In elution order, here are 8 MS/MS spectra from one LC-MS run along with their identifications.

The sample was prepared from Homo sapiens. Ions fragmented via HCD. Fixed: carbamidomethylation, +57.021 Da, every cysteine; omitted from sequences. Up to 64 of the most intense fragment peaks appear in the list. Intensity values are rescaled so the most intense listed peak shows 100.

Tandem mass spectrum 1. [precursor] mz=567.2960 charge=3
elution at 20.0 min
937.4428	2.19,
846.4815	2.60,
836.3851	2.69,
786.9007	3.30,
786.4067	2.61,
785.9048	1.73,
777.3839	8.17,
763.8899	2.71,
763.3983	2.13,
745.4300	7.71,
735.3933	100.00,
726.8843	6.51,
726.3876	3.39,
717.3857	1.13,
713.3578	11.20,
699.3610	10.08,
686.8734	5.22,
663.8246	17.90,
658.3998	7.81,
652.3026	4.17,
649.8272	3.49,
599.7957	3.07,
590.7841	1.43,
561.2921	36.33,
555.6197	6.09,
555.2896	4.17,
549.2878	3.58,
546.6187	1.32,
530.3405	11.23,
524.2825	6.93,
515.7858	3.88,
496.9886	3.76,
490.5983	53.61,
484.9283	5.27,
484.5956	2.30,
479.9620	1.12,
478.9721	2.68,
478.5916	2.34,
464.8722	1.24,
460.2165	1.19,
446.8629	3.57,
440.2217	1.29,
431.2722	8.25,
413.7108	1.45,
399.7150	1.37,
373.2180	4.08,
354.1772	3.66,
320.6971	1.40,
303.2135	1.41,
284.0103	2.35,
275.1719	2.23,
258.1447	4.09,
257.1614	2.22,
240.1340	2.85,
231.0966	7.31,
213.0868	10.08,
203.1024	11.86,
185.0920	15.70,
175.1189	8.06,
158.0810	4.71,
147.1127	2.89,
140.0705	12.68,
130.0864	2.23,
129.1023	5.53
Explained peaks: 175.1189 y_1 +R; 303.2135 y_2 +K; 431.2722 y_3 +Q; 530.3405 y_4 +V; 658.3998 y_5 +Q; 745.4300 y_6 +S; 373.2180 y_6^2+; 846.4815 y_7 +T; 515.7858 y_9^2+ +PS; 686.8734 y_12^2+ +GRE; 735.3933 y_13^2+ +P; 490.5983 y_13^3+; 524.2825 y_14^3+ +T; 231.0966 b_2 +Q(deam)T; 257.1614 y_4-17^2+; 726.3876 y_13-18^2+; 726.8843 y_13-17^2+; 213.0868 b_2-18; 652.3026 b_6-18; 836.3851 b_8-18; 937.4428 b_9-18; 203.1024 a_2; 561.2921 precursor-18^3+; 185.0920 internal-PS; 440.2217 internal-PGRE
Assignment: Q(deam)TPGREPSTSQVQKR (prob. 0.99)
Modifications: deamidation on Q1
Protein: Rho GTPase-activating protein 19 (ARHGAP19, Q14CB8)
Order not fixed by the main ion series: G4-E6, P7-S8

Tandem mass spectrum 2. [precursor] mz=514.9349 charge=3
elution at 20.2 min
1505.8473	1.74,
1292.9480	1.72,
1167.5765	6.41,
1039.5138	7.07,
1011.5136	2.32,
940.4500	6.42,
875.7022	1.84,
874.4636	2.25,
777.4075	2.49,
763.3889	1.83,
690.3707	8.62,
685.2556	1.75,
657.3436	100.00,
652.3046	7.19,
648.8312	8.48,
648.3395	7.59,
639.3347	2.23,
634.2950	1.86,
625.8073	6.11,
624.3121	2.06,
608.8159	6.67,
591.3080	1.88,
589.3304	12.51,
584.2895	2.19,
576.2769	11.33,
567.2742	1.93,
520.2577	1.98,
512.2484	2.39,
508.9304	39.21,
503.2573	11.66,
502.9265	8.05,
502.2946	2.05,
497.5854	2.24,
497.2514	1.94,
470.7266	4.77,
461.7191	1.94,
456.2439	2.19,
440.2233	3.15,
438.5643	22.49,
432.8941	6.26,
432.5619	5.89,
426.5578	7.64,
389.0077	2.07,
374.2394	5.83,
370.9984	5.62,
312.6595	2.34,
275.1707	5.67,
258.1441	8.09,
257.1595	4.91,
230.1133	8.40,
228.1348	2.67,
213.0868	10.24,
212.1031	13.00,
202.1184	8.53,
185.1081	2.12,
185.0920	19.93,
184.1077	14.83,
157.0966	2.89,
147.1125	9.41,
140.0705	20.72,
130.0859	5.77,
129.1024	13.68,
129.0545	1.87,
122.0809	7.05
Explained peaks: 147.1125 y_1 +K; 275.1707 y_2 +Q; 374.2394 y_3 +V; 502.2946 y_4 +Q; 589.3304 y_5 +S; 690.3707 y_6 +T; 777.4075 y_7 +S; 874.4636 y_8 +P; 608.8159 y_11^2+ +GRE; 657.3436 y_12^2+ +P; 438.5643 y_12^3+; 230.1133 b_2 +QT; 129.1024 y_1-18; 130.0859 y_1-17; 257.1595 y_2-18; 258.1441 y_2-17; 648.3395 y_12-18^2+; 648.8312 y_12-17^2+; 212.1031 b_2-18; 213.0868 b_2-17; 652.3046 b_6-17; 512.2484 b_10-18^2+; 576.2769 b_11-18^2+; 625.8073 b_12-18^2+; 202.1184 a_2; 508.9304 precursor-18^3+; 157.0966 internal-PS-28; 185.0920 internal-PS; 228.1348 internal-QV; 440.2233 internal-PGRE; 624.3121 internal-PGREPS
Assignment: QTPGREPSTSQVQK (prob. 0.99)
Modifications: none
Protein: Rho GTPase-activating protein 19 (ARHGAP19, Q14CB8)
Order not fixed by the main ion series: Q1-T2, G4-E6

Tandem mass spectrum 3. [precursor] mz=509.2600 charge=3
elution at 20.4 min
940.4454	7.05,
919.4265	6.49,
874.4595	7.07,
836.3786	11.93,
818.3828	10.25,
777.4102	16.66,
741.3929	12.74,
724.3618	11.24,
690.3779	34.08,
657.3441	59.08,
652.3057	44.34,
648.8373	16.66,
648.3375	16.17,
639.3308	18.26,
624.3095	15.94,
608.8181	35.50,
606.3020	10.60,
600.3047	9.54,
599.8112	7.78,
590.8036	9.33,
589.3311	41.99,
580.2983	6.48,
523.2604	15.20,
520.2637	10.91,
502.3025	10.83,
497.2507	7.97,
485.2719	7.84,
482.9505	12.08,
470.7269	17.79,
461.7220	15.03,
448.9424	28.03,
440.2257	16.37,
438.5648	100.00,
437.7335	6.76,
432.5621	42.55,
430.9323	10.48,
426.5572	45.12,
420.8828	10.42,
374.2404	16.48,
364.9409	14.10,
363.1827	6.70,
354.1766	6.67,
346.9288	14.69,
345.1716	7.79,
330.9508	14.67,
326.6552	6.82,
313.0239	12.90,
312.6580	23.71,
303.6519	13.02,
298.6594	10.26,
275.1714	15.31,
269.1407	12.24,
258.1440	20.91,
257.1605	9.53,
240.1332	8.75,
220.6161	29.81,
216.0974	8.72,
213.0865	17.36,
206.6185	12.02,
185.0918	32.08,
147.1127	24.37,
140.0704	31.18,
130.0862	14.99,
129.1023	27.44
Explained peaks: 147.1127 y_1 +K; 275.1714 y_2 +Q; 374.2404 y_3 +V; 502.3025 y_4 +Q; 589.3311 y_5 +S; 690.3779 y_6 +T; 777.4102 y_7 +S; 874.4595 y_8 +P; 437.7335 y_8^2+; 608.8181 y_11^2+ +GRE; 657.3441 y_12^2+ +P; 438.5648 y_12^3+; 213.0865 b_2 +(pyro)-QT; 523.2604 b_5 +PGR; 652.3057 b_6 +E; 326.6552 b_6^2+; 836.3786 b_8 +PS; 129.1023 y_1-18; 130.0862 y_1-17; 257.1605 y_2-18; 258.1440 y_2-17; 485.2719 y_4-17; 599.8112 y_11-18^2+; 600.3047 y_11-17^2+; 648.3375 y_12-18^2+; 648.8373 y_12-17^2+; 818.3828 b_8-18; 919.4265 b_9-18; 185.0918 a_2; 624.3095 a_6; 216.0974 internal-SQ; 440.2257 internal-PGRE
Assignment: (pyro)-QTPGREPSTSQVQK (prob. 0.99)
Modifications: cyclisation to pyroglutamate on the N-terminus
Protein: Rho GTPase-activating protein 19 (ARHGAP19, Q14CB8)
Order not fixed by the main ion series: Q1-T2, G4-R5

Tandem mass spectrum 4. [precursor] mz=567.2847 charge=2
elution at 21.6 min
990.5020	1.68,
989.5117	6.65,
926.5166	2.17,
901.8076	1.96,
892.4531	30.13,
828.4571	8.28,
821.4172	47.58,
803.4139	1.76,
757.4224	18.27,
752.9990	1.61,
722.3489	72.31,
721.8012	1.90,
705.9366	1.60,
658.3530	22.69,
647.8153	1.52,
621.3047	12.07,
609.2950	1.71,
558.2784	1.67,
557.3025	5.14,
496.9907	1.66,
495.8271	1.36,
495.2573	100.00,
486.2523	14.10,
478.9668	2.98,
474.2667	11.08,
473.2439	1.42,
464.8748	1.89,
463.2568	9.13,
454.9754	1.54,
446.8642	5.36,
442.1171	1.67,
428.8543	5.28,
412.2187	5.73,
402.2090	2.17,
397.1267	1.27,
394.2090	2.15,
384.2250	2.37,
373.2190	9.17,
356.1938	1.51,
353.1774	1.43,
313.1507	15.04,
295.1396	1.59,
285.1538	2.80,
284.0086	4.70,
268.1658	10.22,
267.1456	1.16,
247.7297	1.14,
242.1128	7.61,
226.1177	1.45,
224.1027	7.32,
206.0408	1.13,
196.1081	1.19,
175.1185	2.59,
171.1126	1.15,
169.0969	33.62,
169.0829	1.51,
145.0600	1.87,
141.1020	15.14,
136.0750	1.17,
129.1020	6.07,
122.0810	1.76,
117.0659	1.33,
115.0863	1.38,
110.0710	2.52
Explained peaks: 175.1185 y_1 +R; 373.2190 y_3 +PT; 474.2667 y_4 +T; 621.3047 y_5 +M(ox); 722.3489 y_6 +T; 821.4172 y_7 +V; 892.4531 y_8 +A; 989.5117 y_9 +P; 495.2573 y_9^2+; 145.0600 b_2 +GS; 242.1128 b_3 +P; 313.1507 b_4 +A; 412.2187 b_5 +V; 356.1938 y_3-17; 557.3025 y_5-64; 658.3530 y_6-64; 757.4224 y_7-64; 803.4139 y_7-18; 402.2090 y_7-18^2+; 828.4571 y_8-64; 463.2568 y_9-64^2+; 486.2523 y_9-18^2+; 224.1027 b_3-18; 295.1396 b_4-18; 394.2090 b_5-18; 117.0659 a_2; 285.1538 a_4; 384.2250 a_5; 558.2784 precursor-18^2+; 141.1020 internal-PA-28; 169.0969 internal-PA; 171.1126 internal-AV; 268.1658 internal-PAV
Assignment: GSPAVTM(ox)TPTR (prob. 0.99)
Modifications: oxidation on M7
Protein: Rho GTPase-activating protein 19 (ARHGAP19, Q14CB8)
Order not fixed by the main ion series: G1-S2, P9-T10

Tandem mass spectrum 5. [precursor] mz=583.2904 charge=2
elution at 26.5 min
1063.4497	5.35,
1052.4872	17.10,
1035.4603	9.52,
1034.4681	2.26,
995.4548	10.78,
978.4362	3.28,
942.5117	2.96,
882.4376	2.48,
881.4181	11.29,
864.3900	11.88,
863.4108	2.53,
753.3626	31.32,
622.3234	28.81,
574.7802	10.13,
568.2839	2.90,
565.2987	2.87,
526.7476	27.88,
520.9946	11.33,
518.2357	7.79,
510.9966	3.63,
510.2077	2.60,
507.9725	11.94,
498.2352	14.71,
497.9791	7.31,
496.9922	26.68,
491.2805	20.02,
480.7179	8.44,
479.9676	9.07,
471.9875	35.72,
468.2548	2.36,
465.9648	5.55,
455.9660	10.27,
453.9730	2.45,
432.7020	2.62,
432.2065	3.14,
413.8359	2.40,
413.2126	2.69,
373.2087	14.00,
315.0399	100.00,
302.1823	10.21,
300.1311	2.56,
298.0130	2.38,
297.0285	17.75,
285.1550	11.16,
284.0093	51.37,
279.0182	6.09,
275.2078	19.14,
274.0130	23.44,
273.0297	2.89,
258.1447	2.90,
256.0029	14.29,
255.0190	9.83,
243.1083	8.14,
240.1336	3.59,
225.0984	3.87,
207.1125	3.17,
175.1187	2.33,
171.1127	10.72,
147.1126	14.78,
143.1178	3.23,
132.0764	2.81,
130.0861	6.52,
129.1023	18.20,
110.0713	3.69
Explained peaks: 147.1126 y_1 +K; 275.2078 y_2 +K; 491.2805 y_4 +SE; 622.3234 y_5 +M; 753.3626 y_6 +M; 881.4181 y_7 +Q; 995.4548 y_8 +N; 498.2352 y_8^2+; 1052.4872 y_9 +G; 526.7476 y_9^2+; 171.1127 b_2 +LG; 285.1550 b_3 +N; 413.2126 b_4 +Q; 129.1023 y_1-18; 130.0861 y_1-17; 863.4108 y_7-18; 864.3900 y_7-17; 432.2065 y_7-18^2+; 432.7020 y_7-17^2+; 978.4362 y_8-17; 1034.4681 y_9-18; 1035.4603 y_9-17; 518.2357 y_9-17^2+; 143.1178 a_2; 574.7802 precursor-17^2+; 300.1311 internal-GNQ
Assignment: LGNQMMSEKK (prob. 0.99)
Modifications: none
Protein: Rho GTPase-activating protein 19 (ARHGAP19, Q14CB8)
Order not fixed by the main ion series: S7-E8

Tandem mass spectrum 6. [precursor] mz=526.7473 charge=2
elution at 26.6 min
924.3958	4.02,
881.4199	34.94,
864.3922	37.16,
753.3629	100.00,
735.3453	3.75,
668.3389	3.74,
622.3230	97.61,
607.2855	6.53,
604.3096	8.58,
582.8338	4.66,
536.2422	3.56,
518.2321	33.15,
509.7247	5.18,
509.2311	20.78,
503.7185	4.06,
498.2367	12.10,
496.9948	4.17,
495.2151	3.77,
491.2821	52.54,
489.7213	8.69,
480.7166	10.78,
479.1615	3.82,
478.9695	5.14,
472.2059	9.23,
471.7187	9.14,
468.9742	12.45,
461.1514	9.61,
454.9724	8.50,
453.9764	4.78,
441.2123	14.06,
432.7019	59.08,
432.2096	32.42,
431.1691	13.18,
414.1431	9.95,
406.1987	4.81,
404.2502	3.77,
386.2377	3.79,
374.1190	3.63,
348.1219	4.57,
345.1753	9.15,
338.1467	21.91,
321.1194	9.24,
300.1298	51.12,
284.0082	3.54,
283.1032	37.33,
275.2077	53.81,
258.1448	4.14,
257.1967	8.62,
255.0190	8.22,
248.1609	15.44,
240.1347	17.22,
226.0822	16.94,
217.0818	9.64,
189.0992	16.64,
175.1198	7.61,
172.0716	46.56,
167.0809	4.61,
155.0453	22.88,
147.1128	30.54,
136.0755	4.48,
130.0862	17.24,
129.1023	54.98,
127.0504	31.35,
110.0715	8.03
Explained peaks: 147.1128 y_1 +K; 275.2077 y_2 +K; 404.2502 y_3 +E; 491.2821 y_4 +S; 622.3230 y_5 +M; 753.3629 y_6 +M; 881.4199 y_7 +Q; 441.2123 y_7^2+; 498.2367 y_8^2+ +N; 172.0716 b_2 +GN; 300.1298 b_3 +Q; 431.1691 b_4 +M; 129.1023 y_1-18; 130.0862 y_1-17; 257.1967 y_2-18; 386.2377 y_3-18; 604.3096 y_5-18; 735.3453 y_6-18; 864.3922 y_7-17; 432.2096 y_7-18^2+; 432.7019 y_7-17^2+; 489.7213 y_8-17^2+; 155.0453 b_2-17; 283.1032 b_3-17; 414.1431 b_4-17; 518.2321 precursor-17^2+; 217.0818 internal-SE; 240.1347 internal-EK-18; 258.1448 internal-EK; 345.1753 internal-SEK; 348.1219 internal-MSE; 479.1615 internal-MMSE
Assignment: GNQMMSEKK (prob. 0.99)
Modifications: none
Protein: Rho GTPase-activating protein 19 (ARHGAP19, Q14CB8)
Order not fixed by the main ion series: none

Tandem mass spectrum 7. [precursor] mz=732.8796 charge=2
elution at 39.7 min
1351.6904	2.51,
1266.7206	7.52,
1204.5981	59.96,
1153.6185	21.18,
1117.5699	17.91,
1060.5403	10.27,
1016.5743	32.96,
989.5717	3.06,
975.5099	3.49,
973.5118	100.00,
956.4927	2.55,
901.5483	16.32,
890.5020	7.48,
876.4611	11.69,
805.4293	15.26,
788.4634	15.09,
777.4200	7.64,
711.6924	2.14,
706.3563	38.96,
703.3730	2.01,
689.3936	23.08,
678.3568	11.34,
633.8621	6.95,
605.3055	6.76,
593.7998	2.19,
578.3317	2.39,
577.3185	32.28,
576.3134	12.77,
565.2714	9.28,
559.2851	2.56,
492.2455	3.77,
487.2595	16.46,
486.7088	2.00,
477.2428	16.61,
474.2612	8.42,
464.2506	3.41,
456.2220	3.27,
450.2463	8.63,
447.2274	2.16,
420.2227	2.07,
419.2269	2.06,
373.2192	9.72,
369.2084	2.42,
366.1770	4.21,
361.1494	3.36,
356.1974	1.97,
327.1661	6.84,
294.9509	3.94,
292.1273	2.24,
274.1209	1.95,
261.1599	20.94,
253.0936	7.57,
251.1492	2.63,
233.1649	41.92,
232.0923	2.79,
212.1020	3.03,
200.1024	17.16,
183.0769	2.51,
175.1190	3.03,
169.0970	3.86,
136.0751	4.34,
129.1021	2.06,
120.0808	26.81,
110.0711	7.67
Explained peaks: 175.1190 y_1 +R; 373.2192 y_3 +PT; 474.2612 y_4 +T; 605.3055 y_5 +M; 706.3563 y_6 +T; 805.4293 y_7 +V; 876.4611 y_8 +A; 973.5118 y_9 +P; 487.2595 y_9^2+; 1060.5403 y_10 +S; 1117.5699 y_11 +G; 559.2851 y_11^2+; 1204.5981 y_12 +S; 261.1599 b_2 +LF; 492.2455 b_5 +SGS; 356.1974 y_3-17; 956.4927 y_9-17; 593.7998 y_12-18^2+; 233.1649 a_2; 464.2506 a_5; 169.0970 internal-PA; 232.0923 internal-SGS; 274.1209 internal-FSG-18; 292.1273 internal-FSG; 120.0808 imm. F
Assignment: LFSGSPAVTMTPTR (prob. 0.99)
Modifications: none
Protein: Rho GTPase-activating protein 19 (ARHGAP19, Q14CB8)
Order not fixed by the main ion series: L1-F2, P12-T13

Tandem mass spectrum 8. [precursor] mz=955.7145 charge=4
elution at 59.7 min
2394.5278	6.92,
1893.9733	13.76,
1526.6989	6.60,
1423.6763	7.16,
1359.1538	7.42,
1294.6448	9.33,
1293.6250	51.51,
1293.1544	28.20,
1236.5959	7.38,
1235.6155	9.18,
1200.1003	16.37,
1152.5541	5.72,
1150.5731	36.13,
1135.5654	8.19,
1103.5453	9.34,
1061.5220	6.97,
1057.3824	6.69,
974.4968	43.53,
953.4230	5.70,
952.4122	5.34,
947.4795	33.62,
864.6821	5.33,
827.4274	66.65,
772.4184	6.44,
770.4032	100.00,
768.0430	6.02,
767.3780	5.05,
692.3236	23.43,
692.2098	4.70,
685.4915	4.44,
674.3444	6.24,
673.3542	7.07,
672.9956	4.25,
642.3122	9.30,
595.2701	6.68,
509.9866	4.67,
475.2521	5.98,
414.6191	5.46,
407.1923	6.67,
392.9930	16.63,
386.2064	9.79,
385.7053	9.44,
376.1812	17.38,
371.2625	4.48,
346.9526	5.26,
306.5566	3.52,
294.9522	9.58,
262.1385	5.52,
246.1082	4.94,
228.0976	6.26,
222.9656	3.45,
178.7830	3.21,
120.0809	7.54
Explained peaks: 262.1385 y_2 +DK; 376.1812 y_3 +N; 475.2521 y_4 +V; 673.3542 y_6 +PT; 770.4032 y_7 +P; 385.7053 y_7^2+; 827.4274 y_8 +G; 974.4968 y_9 +F; 1103.5453 y_10 +E; 246.1082 b_3 +SSA; 1061.5220 b_10; 1893.9733 b_17; 947.4795 b_17^2+; 1150.5731 b_21^2+; 767.3780 b_21^3+; 1200.1003 b_22^2+ +V; 1235.6155 b_23^2+ +A; 1293.1544 b_24^2+ +D; 228.0976 b_3-18; 407.1923 internal-PPPD; 595.2701 internal-PPDVAD; 120.0809 imm. F; 386.2064 y_7^2+ isotope
Assignment: SSAAFLQGLWQHYHPGLPPPDVADMEFGPPTVNDK via the M+1 peak (prob. 0.90)
Modifications: none
Protein: Multiple inositol polyphosphate phosphatase 1 (MINPP1, Q9UNW1)
Order not fixed by the main ion series: S1-A3, A4-W10, Q11-L17, P18-D21, P30-T31, D34-K35